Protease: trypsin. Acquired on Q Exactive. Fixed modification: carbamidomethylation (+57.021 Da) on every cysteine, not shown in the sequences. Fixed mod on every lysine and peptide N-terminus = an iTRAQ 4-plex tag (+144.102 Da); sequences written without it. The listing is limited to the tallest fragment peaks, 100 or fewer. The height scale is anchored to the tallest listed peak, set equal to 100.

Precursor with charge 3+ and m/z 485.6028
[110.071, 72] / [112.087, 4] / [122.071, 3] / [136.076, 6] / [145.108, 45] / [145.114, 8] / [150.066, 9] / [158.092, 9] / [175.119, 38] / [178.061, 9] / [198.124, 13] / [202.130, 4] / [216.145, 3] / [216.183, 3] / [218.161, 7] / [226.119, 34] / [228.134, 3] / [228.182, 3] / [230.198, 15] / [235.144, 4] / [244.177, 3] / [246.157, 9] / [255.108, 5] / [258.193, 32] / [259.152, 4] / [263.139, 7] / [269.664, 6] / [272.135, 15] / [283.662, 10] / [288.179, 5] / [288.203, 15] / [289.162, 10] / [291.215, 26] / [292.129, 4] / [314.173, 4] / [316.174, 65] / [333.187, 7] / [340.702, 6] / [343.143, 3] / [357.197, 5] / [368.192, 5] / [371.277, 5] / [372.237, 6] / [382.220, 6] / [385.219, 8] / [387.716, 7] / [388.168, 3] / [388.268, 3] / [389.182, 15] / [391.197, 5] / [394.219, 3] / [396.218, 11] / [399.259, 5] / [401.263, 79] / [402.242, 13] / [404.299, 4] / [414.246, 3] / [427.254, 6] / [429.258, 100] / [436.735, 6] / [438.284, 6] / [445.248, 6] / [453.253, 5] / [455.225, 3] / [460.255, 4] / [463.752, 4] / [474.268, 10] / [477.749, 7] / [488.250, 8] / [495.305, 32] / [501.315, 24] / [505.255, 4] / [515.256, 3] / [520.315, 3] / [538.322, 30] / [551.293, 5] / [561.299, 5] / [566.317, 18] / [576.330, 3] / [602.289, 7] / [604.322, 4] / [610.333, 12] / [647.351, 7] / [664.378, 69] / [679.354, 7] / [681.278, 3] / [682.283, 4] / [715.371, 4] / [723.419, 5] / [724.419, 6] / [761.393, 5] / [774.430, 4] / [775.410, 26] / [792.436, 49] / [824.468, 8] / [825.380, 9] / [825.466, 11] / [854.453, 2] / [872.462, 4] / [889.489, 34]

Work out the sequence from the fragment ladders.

The precursor m/z of 485.6028 at charge 3+ translates to a neutral mass of 1453.787 Da.

y series, C-terminal end first, starting from the mass of water plus a proton (19.018):
y1 175.119: +156.101 = R
y2 289.162: +114.043 = N
y3 402.242: +113.080 = L/I
y4 501.315: +99.073 = V
y5 664.378: +163.063 = Y
y6 792.436: +128.058 = Q
y7 889.489: +97.053 = P
Between the last y ion and the whole peptide (MH+): 565.30 = a gap that this step does not resolve

Take a proton (1.007) as the start and read the b series from the N-terminus:
b1 202.130: +201.123 = G with the terminal +144.10
b2 259.152: +57.022 = G
b3 316.174: +57.022 = G
b4 429.258: +113.084 = L/I
b5 566.317: +137.059 = H

Result: GGGLHPQYVINR, 1453.791 Da (calculated). The mass differences alone cannot distinguish L from I.

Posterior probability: 99%
Matched peaks: 175.119 [y1]; 289.162 [y2]; 402.242 [y3]; 501.315 [y4]; 664.378 [y5]; 792.436 [y6]; 889.489 [y7]; 445.248 [y7++]; 202.130 [b1]; 259.152 [b2]; 316.174 [b3]; 429.258 [b4]; 566.317 [b5]; 283.662 [b5++]; 396.218 [b7++]; 477.749 [b8++]; 158.092 [y1-NH3]; 272.135 [y2-NH3]; 385.219 [y3-NH3]; 647.351 [y5-NH3]; 775.410 [y6-NH3]; 872.462 [y7-NH3]; 436.735 [y7-NH3++]; 288.179 [a3]; 401.263 [a4]; 538.322 [a5]; 198.124 [internal PQ-CO]; 226.119 [internal PQ]; 228.134 [internal IN]; 235.144 [internal YV-CO]; 263.139 [internal YV]; 292.129 [internal QY]; 389.182 [internal PQY]; 391.197 [internal QYV]; 488.250 [internal PQYV]; 110.071 [imm H]; 112.087 [imm R-NH3]; 136.076 [imm Y]; 145.108 [tag ion]